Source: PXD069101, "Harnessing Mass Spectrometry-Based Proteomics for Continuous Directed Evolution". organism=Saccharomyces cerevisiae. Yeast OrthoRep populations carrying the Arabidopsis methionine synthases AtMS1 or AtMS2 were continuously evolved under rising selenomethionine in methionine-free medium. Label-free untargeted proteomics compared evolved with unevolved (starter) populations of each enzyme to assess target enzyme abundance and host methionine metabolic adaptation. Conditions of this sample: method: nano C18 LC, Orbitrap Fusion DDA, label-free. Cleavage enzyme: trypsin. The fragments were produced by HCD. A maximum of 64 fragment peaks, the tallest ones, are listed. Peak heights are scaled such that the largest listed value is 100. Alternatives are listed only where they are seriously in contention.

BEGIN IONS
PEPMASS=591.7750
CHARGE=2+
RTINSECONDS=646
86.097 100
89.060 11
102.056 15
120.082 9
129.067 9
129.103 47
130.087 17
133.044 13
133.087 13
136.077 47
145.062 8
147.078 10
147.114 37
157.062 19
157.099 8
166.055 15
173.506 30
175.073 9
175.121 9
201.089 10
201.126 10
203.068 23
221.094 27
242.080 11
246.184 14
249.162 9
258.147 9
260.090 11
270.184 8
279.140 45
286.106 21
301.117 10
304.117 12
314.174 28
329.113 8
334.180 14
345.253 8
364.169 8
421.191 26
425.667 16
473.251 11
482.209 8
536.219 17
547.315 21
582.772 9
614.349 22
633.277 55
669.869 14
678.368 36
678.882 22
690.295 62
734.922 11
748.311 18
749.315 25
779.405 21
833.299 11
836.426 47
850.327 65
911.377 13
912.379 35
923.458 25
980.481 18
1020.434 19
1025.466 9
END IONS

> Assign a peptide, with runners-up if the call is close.
* SN(+0.98)GSGTMSDVVK | near certain

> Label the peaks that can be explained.
- 147.11: y(1)
- 246.18: y(2)
- 345.25: y(3)
- 547.32: y(5)
- 779.41: y(7)
- 836.43: y(8)
- 923.46: y(9)
- 980.48: y(10)
- 203.07: b(2)
- 260.09: b(3)
- 129.10: y(1)-H2O
- 130.09: y(1)-NH3
- 242.08: b(3)-H2O
- 329.11: b(4)-H2O
- 175.07: a(2)
- 582.77: p-H2O²⁺
- 314.17: internal DVV